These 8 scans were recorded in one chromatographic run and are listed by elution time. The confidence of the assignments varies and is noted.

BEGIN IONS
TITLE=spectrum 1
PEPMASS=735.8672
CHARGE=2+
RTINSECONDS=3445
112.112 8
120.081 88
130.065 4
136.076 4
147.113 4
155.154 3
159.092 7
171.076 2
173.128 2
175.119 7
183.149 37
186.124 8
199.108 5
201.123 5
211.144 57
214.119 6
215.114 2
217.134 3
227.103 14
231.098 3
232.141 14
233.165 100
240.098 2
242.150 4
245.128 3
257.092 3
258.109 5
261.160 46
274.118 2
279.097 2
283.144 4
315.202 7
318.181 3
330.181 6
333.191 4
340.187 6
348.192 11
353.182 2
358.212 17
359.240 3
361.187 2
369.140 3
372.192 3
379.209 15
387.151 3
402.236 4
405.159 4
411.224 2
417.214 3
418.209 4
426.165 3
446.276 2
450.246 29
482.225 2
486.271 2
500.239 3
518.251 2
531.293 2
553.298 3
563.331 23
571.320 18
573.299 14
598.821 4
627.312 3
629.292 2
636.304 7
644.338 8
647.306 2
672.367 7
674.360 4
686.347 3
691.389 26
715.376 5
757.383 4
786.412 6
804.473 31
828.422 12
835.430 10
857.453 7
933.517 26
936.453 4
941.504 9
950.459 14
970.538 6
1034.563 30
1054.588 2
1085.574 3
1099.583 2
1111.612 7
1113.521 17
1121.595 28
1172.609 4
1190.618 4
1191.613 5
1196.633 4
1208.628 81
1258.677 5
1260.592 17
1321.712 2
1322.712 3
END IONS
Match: [Delta:H(2)C(2)]-LAFYDYVGNSPAK (confidence 85%)
Intensity explained: 30%; Species: Synechocystis sp.
Annotated peaks: 112.112 a1, 120.081 Imm-F, 136.076 Imm-Y, 147.113 y1, 183.149 a2, 201.123 y2-NH3, 211.144 b2, 315.202 y3, 358.212 b3, 402.236 y4, 426.165 FYD internal, 573.299 y6, 636.304 b5, 672.367 y7, 835.430 y8, 950.459 y9, 1113.521 y10, 1260.592 y11

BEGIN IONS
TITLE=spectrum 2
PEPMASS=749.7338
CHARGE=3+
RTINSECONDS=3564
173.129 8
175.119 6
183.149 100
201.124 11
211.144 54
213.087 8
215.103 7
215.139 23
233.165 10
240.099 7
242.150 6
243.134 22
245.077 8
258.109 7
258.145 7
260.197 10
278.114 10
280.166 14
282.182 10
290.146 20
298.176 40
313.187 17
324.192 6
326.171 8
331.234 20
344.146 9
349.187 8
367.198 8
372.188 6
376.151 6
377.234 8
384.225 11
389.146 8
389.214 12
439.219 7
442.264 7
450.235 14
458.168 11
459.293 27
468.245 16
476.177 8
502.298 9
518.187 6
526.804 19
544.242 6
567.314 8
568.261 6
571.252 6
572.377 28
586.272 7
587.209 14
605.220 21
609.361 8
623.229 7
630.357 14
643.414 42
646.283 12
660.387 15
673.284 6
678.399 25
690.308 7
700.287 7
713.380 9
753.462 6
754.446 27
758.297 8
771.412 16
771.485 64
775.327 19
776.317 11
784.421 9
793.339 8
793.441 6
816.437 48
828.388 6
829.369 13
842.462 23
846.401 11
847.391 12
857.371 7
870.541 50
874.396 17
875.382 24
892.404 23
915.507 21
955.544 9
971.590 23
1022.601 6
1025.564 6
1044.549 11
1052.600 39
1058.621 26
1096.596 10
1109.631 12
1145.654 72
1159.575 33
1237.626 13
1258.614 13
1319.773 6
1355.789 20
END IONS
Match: ETYNS[Formyl]LGVPISSTVQAIQAIK (confidence 70%)
Annotated peaks: 213.087 b2-H2O, 260.197 y2, 280.166 PIS-H2O internal, 298.176 PIS internal, 313.187 QAI internal, 331.234 y3, 376.151 b3-H2O, 384.225 AIQA internal, 442.264 y4-NH3, 459.293 y4, 572.377 y5, 605.220 b5-H2O, 623.229 b5, 643.414 y6, 678.399 y13 2+, 754.446 y7-NH3, 775.327 b7-H2O, 776.317 b7-NH3, 793.339 b7, 870.541 y8, 874.396 b8-H2O, 875.382 b8-NH3, 892.404 b8, 971.590 y9, 1058.621 y10, 1145.654 y11, 1355.789 y13

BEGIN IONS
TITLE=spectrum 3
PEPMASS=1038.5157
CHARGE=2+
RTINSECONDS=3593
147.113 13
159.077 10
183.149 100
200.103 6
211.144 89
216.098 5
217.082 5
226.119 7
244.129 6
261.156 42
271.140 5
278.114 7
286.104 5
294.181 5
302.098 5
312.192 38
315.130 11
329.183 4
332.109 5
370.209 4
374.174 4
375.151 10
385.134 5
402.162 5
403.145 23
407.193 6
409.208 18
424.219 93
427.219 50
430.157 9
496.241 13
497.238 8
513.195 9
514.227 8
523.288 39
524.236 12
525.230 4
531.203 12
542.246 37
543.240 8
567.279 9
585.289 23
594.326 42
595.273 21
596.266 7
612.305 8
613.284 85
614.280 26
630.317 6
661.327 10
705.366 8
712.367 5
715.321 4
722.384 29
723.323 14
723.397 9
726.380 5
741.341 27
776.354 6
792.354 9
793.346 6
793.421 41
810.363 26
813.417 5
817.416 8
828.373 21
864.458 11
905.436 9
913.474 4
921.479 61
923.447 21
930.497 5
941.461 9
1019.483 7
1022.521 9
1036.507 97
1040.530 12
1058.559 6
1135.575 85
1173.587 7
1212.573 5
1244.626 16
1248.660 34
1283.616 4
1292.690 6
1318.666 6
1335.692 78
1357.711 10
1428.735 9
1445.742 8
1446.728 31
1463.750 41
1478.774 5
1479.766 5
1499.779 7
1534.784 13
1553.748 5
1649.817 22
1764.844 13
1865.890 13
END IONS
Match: IMEMAAAIADQLGVTEQQR at M+1 (confidence 90%)
Intensity explained: 5%; Species: Synechocystis sp.
Annotated peaks: 374.174 b3, 661.327 y5, 817.416 y7, 913.474 y8-NH3, 930.497 y8, 1058.559 y9, 1173.587 y10, 1244.626 y11, 1357.711 y12, 1428.735 y13, 1499.779 y14

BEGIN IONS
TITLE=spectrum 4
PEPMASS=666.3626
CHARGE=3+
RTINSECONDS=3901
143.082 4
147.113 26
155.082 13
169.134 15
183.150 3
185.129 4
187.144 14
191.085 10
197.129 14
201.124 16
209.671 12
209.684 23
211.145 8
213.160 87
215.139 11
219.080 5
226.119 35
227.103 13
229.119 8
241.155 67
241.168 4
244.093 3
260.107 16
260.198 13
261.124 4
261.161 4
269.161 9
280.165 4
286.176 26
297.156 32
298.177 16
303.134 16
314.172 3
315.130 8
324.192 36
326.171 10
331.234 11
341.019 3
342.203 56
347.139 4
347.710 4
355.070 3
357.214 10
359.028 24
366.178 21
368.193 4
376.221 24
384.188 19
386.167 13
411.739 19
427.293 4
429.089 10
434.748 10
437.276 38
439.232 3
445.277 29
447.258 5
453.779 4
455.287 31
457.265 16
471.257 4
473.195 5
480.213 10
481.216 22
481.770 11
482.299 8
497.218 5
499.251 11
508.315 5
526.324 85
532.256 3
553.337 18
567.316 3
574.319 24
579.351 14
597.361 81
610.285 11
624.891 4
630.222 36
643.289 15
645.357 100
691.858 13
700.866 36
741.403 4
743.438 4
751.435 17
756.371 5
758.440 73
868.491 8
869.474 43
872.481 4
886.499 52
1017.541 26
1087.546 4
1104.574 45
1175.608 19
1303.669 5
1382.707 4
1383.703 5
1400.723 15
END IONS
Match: [Delta:H(2)C(2)]-TLTIAAPGAASMQLAENALK (confidence 85%)
Intensity explained: 73%; Species: Synechocystis sp.
Annotated peaks: 143.082 AA internal, 147.113 y1, 155.082 PG internal, 185.129 IA internal, 187.144 LT-CO internal, 191.085 SM-CO internal, 197.129 LT-H2O internal, 213.160 a2, 215.139 LT internal, 219.080 SM internal, 226.119 APG internal, 241.155 b2, 244.093 EN internal, 260.107 MQ internal, 260.198 y2, 286.176 TIA internal, 297.156 AAPG internal, 314.172 LAE internal, 315.130 AEN internal, 324.192 b3-H2O, 331.234 y3, 342.203 b3, 347.139 SMQ internal, 357.214 TIAA internal, 384.188 PGAAS internal, 386.167 AENA internal, 427.293 a4, 434.748 y8-H2O 2+, 437.276 b4-H2O, 445.277 y4, 455.287 b4, 508.315 b5-H2O, 526.324 b5, 574.319 y5, 579.351 b6-H2O, 597.361 b6, 645.357 y6, 691.858 y14-H2O 2+, 700.866 y14 2+, 751.435 b8, 758.440 y7, 868.491 y8-H2O, 869.474 y8-NH3, 886.499 y8, 1017.541 y9, 1087.546 y10-NH3, 1104.574 y10, 1175.608 y11, 1303.669 y13, 1382.707 y14-H2O, 1383.703 y14-NH3, 1400.723 y14

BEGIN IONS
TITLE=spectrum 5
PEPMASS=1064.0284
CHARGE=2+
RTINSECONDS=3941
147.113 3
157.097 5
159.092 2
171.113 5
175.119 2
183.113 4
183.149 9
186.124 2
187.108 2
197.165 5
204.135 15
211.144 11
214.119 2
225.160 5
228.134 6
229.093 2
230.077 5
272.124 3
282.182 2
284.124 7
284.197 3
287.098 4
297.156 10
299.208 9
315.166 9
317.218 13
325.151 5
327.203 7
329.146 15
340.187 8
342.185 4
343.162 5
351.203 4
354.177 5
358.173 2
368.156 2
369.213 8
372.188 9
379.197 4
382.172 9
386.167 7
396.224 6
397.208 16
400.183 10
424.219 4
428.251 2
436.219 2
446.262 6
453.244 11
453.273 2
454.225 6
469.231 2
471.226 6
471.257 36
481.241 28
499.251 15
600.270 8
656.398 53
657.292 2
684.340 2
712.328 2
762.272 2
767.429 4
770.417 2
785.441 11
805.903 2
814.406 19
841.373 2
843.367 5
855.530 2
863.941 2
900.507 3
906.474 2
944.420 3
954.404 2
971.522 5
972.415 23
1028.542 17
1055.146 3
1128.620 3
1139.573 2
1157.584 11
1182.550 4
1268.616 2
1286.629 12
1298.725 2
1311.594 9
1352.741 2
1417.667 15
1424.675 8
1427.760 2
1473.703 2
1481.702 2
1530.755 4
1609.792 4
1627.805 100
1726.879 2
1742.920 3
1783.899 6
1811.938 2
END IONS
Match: GN[Deamidated]GIGVPLMEEGWEPLEIGK at M+1 (confidence 90%)
Intensity explained: 70%; Species: Synechocystis sp.
Annotated peaks: 147.113 y1, 157.097 GV internal, 159.092 Imm-W, 171.113 GI internal, 183.149 PL-CO internal, 186.124 y2-H2O, 187.108 y2-NH3, 204.135 y2, 211.144 PL internal, 228.134 GIG internal, 230.077 b3, 299.208 y3-H2O, 315.166 a4, 317.218 y3, 325.151 b4-H2O, 327.203 GIGV internal, 340.187 EPL internal, 342.185 PLM internal, 343.162 b4, 372.188 a5, 382.172 b5-H2O, 400.183 b5, 428.251 y4-H2O, 446.262 y4, 453.273 PLEI internal, 469.231 EPLE internal, 471.226 PLME internal, 471.257 a6, 481.241 b6-H2O, 499.251 b6, 600.270 PLMEE internal, 656.398 y6, 657.292 PLMEEG internal, 767.429 y7-H2O, 785.441 y7, 814.406 y14 2+, 863.941 y15 2+, 971.522 y8, 1028.542 y9, 1139.573 y10-H2O, 1157.584 y10, 1268.616 y11-H2O, 1286.629 y11, 1417.667 y12, 1530.755 y13, 1609.792 y14-H2O, 1627.805 y14, 1726.879 y15, 1783.899 y16

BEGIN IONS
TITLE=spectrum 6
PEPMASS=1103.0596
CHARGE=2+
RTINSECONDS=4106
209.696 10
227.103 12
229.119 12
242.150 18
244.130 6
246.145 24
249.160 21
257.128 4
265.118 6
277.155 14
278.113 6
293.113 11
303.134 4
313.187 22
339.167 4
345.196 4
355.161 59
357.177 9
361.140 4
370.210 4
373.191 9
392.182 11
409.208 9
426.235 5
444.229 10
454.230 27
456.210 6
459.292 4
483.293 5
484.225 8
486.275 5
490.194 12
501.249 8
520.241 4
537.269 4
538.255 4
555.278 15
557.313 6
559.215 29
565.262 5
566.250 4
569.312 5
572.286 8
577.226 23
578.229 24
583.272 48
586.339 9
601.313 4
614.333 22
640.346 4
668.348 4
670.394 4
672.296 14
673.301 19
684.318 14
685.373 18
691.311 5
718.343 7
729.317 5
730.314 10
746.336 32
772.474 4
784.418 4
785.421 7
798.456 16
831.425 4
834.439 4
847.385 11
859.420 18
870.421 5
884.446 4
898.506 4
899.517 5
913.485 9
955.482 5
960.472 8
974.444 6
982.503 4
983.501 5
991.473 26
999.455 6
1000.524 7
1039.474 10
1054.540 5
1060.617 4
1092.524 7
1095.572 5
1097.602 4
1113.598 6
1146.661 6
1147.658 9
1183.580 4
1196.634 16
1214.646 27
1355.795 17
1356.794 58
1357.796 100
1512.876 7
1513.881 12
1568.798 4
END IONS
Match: LQAMGIAIDSLTPEQVEYIN (confidence 99%)
Intensity explained: 42%; Species: Synechocystis sp.; Peptide ends: one end was not made by the enzyme
Annotated peaks: 229.119 y2-NH3, 242.150 b2, 246.145 y2, 313.187 b3, 339.167 EQV-H2O internal, 355.161 PEQ internal, 357.177 EQV internal, 373.191 AMGI internal, 392.182 y3-NH3, 409.208 y3, 444.229 b4, 454.230 PEQV internal, 456.210 TPEQ internal, 484.225 b5-NH3, 501.249 b5, 520.241 y4-H2O, 538.255 y4, 583.272 PEQVE internal, 586.339 a6, 614.333 b6, 668.348 b7-NH3, 685.373 b7, 746.336 PEQVEY internal, 798.456 b8, 913.485 b9, 974.444 y8-NH3, 982.503 b10-H2O, 983.501 b10-H2O isotope, 991.473 y8, 1092.524 y9, 1113.598 b11, 1196.634 b12-H2O, 1214.646 b12, 1568.798 b15

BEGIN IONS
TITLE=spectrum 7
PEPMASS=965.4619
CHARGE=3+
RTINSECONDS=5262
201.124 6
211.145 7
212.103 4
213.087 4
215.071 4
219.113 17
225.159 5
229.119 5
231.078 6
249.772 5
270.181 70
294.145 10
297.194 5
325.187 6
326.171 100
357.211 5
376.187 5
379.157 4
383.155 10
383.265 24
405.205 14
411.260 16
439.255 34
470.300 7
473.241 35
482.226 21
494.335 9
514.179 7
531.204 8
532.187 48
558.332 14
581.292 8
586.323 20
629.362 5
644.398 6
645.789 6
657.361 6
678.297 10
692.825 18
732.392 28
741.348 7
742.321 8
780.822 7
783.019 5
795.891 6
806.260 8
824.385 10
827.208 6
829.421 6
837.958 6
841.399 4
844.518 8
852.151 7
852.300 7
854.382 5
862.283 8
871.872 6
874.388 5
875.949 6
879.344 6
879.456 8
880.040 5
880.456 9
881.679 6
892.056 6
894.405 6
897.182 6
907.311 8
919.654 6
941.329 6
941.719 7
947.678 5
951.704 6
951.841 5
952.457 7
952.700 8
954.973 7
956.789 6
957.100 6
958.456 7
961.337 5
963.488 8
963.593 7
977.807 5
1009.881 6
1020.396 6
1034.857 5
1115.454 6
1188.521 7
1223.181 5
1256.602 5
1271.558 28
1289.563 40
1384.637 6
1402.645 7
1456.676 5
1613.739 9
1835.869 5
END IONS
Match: GVLISC[Carbamidomethyl]QAEDDTLAGTYGYFPLDLFAG at M+1 (confidence 90%)
Intensity explained: 45%; Species: Synechocystis sp.
Annotated peaks: 270.181 b3, 294.145 y3, 326.171 PLD internal, 376.187 DLF internal, 383.265 b4, 439.255 PLDL internal, 470.300 b5, 473.241 FPLD internal, 586.323 PLDLF internal, 657.361 PLDLFA internal, 732.392 y7, 741.348 b7-NH3, 829.421 b8, 879.456 y8, 880.456 y8 isotope, 958.456 b9, 1188.521 b11, 1271.558 b12-H2O, 1289.563 b12, 1384.637 b13-H2O, 1402.645 b13, 1456.676 b14-NH3, 1613.739 b16-H2O

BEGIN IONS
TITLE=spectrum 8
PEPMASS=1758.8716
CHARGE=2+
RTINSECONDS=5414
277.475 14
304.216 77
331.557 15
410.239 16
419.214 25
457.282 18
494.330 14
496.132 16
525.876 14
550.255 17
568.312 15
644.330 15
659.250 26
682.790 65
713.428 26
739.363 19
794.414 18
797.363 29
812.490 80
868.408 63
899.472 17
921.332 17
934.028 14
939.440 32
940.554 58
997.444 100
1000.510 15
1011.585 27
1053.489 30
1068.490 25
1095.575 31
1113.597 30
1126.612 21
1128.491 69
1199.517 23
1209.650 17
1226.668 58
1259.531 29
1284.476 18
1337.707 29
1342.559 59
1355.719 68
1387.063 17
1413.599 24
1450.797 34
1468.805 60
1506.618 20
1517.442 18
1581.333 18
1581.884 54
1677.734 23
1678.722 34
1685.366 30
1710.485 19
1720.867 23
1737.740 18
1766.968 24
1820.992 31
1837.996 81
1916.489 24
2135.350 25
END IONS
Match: LLEPFLVQADQTILGQAPAAVAEEEAEMMTLGE at M+2 (confidence 90%)
Intensity explained: 36%; Species: Synechocystis sp.
Annotated peaks: 410.239 PAAVA internal, 419.214 y4, 457.282 PFLV internal, 550.255 y5, 713.428 b6, 812.490 b7, 940.554 b8, 1011.585 b9, 1126.612 b10, 1337.707 b12-H2O, 1355.719 b12, 1450.797 b13-H2O, 1468.805 b13, 1581.884 b14, 1677.734 y16, 1766.968 b16, 1820.992 b17-NH3, 1837.996 b17

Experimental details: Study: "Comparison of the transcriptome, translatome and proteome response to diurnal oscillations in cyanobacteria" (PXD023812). The sample was taken from Synechocystis sp. PCC 6803 substr. GT-I. Sample conditions: strain: PCC 6803 substrain GT-I; material: cells; medium: BG-11; setting: turbidostat photobioreactor, artificial day-night light regime, 7% CO2. Digestion of the proteins employed trypsin. Fragmentation: HCD; instrument: Q Exactive HF.